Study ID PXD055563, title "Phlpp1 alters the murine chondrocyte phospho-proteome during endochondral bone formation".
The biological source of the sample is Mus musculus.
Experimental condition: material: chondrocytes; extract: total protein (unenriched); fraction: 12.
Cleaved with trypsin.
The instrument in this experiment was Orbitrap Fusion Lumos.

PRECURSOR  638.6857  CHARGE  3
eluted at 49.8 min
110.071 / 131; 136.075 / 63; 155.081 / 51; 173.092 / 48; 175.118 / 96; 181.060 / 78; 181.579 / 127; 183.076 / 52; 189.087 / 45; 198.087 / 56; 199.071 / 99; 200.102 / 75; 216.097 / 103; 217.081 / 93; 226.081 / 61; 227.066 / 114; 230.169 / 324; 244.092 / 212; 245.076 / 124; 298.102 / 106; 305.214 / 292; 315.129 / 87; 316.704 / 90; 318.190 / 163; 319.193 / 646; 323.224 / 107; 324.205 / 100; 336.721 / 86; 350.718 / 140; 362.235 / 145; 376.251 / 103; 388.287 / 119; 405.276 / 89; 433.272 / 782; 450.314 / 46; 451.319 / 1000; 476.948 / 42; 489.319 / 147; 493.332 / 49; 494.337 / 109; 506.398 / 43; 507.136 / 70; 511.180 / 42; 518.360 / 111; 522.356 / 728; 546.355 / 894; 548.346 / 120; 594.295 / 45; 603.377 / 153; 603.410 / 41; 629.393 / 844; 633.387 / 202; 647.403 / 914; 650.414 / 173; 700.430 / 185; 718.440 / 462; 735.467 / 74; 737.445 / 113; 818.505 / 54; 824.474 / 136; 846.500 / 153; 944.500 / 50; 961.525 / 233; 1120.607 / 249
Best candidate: [TMTpro]-GALTAQDESSQAK[TMTpro]
Estimated confidence: confident
Modifications: a TMTpro tag on the N-terminus and a TMTpro tag on K13; Elemental formula: C68[13C]14H138N18[15N]4O29; Precursor mass error: +0.1 ppm; Matched intensity: 69%; Bonds covered: 12 of 12; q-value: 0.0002; Protein: A-kinase anchor protein 8-like (Akap8l, Q9R0L7); Taxon: Mus musculus; Neutral mass: 1913.035 Da; Residues whose order the peaks leave open: none
Annotation:
| m/z | ion |
|---|---|
| 451.319 | y1 |
| 647.403 | b4 |
| 546.355 | b3 |
| 629.393 | b4-18 |
| 433.272 | b2 |
| 522.356 | y2 |
| 718.440 | b5 |
| 305.214 | whole tag |
| 961.525 | b7 |
| 244.092 | internal QD |
| 633.387 | y3-17 |
| 700.430 | b5-18 |
| 650.414 | y3 |
| 846.500 | b6 |
| 362.235 | b1 |
| 824.474 | y5 |
| 245.076 | internal DE |
| 227.066 | internal DE-18 |
| 737.445 | y4 |
| 518.360 | a3 |
| 216.097 | internal SQ |
| 199.071 | internal ES-18 |
| 217.081 | internal ES |
| 405.276 | a2 |
| 315.129 | internal AQD |
| 200.102 | internal AQ |
| 198.087 | internal SQ-18 |
| 818.505 | a6 |
| 155.081 | internal TA-18 |
| 944.500 | b7-17 |
| 173.092 | internal TA |
| 189.087 | internal ES-28 |